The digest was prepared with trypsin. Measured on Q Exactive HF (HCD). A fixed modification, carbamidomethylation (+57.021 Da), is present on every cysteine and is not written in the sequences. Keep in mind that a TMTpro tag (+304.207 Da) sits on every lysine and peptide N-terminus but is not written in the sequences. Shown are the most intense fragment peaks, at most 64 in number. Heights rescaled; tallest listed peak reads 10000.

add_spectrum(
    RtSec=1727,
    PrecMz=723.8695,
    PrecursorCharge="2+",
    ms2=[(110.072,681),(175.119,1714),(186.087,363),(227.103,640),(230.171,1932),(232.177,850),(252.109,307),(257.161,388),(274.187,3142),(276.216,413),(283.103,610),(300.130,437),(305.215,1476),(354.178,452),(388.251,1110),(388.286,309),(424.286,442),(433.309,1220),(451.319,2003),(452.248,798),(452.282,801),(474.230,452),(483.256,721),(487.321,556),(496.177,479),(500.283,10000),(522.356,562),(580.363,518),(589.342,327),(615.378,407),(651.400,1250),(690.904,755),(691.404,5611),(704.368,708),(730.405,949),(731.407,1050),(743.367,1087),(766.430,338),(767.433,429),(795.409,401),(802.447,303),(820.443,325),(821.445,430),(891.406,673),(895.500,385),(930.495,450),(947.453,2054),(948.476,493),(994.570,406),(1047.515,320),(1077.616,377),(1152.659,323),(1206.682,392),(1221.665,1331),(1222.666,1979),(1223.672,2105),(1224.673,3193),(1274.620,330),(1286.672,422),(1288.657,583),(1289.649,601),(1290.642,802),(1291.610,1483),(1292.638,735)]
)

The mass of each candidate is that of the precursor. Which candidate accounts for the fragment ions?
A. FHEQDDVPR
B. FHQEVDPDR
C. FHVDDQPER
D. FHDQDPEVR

D, sequence FHDQDPEVR.

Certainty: very strong
What each peak is:
immonium H: 110.072
y1+: 175.119
y2-NH3+: 257.161
y2+: 274.187
tag ion: 305.215
a1+: 424.286
b1+: 452.282
b5++: 474.230
y4-NH3+: 483.256
internal-HDQD: 496.177
y4+: 500.283
b2+: 589.342
b3+: 704.368
y6+: 743.367
b5+: 947.453